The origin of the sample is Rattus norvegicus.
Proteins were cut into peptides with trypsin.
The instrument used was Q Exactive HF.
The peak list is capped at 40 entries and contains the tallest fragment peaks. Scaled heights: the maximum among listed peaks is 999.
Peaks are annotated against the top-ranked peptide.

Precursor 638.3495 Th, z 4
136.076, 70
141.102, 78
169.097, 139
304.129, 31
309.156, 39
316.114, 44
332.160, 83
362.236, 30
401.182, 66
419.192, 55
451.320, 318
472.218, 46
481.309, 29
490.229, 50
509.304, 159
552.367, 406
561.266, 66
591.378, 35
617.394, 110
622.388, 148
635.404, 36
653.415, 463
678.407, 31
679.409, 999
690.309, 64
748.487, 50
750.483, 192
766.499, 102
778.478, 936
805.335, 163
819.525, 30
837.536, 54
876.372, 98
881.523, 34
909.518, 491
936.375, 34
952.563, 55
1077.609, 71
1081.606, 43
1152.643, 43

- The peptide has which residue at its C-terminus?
  The residue is lysine (K).

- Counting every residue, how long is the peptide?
  19 residues in total.

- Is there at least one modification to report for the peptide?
  Yes. Modification list: a TMTpro tag on the N-terminus and a TMTpro tag on K19.

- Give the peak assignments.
  * 136.076 = imm Y
* 141.102 = int(PA-CO)
* 169.097 = int(PA)
* 316.114 = int(AED)
* 332.160 = int(PAY)
* 362.236 = b1
* 419.192 = int(PAYS)
* 451.320 = y1
* 481.309 = a2
* 490.229 = int(PAYSA)
* 509.304 = b2
* 552.367 = y2
* 561.266 = int(PAYSAA)
* 622.388 = b3
* 635.404 = y3-H2O
* 653.415 = y3
* 679.409 = b4
* 748.487 = y4-H2O
* 750.483 = a5
* 766.499 = y4
* 778.478 = b5
* 819.525 = y5-H2O
* 837.536 = y5
* 881.523 = a6
* 909.518 = b6
* 952.563 = y6
* 1077.609 = b8
* 1081.606 = y7
* 1152.643 = y8

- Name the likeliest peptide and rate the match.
  1. [TMTpro]-GFLGVMPAYSAAEDALTTK[TMTpro], probability 99%

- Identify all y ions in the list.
  y1, y2, y3, y4, y5, y6, y7 and y8.

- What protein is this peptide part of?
  Ketimine reductase mu-crystallin (Crym, Q9QYU4), residues 57 to 75.

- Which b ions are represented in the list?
  b1, b2, b3, b4, b5, b6 and b8.

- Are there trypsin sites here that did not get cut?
  Zero.